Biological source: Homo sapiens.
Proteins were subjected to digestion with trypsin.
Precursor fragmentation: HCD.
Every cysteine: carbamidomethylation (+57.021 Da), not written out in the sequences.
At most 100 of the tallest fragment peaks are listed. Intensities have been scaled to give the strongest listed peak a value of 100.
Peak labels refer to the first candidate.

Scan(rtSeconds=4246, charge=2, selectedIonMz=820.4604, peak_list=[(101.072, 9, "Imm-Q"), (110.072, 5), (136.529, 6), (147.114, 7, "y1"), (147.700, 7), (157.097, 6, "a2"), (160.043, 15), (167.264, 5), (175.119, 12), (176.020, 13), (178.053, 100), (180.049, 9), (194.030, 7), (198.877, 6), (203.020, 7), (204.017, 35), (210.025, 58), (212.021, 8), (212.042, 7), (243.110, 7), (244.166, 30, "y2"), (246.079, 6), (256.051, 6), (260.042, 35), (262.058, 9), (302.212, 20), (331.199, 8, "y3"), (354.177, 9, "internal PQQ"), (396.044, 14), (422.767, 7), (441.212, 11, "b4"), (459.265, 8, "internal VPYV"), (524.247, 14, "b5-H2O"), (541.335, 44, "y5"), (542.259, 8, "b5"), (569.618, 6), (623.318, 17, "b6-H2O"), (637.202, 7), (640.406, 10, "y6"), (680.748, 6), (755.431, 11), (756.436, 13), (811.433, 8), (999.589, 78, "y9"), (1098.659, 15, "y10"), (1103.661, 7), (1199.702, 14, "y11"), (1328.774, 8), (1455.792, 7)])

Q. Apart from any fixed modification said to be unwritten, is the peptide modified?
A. No, nothing to report.

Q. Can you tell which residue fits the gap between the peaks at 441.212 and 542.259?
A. The spacing comes out at 101.047. That corresponds to threonine (T), residue mass 101.048.

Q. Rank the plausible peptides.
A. SPQQTVPYVVPLSPK
Conf.: 0.99

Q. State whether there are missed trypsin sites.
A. No missed sites.

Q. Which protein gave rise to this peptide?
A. Sex comb on midleg-like protein 2 (SCML2, Q9UQR0), residues 499 to 513.